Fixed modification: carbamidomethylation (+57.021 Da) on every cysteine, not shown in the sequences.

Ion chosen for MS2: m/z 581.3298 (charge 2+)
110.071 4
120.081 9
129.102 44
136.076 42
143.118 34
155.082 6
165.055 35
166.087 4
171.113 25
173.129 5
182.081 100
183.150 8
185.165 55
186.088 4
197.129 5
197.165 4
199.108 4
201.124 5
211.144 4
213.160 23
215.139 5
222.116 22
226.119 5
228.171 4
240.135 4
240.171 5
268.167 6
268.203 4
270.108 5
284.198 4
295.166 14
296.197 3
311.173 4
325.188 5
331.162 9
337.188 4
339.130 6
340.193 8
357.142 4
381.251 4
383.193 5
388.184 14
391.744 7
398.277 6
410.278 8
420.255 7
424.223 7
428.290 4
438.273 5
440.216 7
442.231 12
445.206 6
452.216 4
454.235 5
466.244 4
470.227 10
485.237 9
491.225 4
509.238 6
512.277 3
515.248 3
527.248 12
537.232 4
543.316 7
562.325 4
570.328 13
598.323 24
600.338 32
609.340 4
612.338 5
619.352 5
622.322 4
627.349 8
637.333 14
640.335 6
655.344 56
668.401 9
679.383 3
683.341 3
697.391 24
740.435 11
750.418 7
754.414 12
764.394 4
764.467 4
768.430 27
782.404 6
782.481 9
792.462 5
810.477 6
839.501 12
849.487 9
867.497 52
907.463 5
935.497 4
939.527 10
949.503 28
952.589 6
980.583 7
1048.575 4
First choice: IVKSDGPIGLY, secure, 99%
Mods: none | Calculated mass: 1160.6441 Da | Mass error: +0.8 ppm | Explained intensity: 46% | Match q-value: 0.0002 | Peptide ends: one end was not made by the enzyme
Peak assignments: y1 (182.081), y2 (295.166), y5 (562.325), y6 (619.352), y9 (949.503), y10 (1048.575), b2 (213.160), b4 (428.290), b5 (543.316), b6 (600.338), b7 (697.391), b8 (810.477), b9 (867.497), b10 (980.583), b4-18 (410.278), b7-18 (679.383), b7-18(2+) (340.193), b8-18 (792.462), b9-18 (849.487), a2 (185.165), a8 (782.481), a9 (839.501), a10 (952.589), internal GPI (268.167), internal DGP (270.108), internal IGL (284.198), internal GPIG (325.188), internal KSD (331.162), internal SDGP (357.142), internal PIGL (381.251), internal DGPI (383.193), internal KSDG (388.184), imm Y (136.076)

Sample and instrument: Source organism: Caenorhabditis elegans. Sample details: strain: syp-4::ha(ie29); gfp::cosa-1(meIs8); genotype: HA-tagged SYP-4, GFP-tagged COSA-1; material: meiotic nuclei from germline; time: young adult (48 hours after L1); medium: peptone-enriched nematode growth medium with E. coli OP50; treatment: bait: anti-HA antibody (SYP-4::HA); extract: anti-HA immunoprecipitation, in-gel digestion. The enzyme used for digestion was chymotrypsin.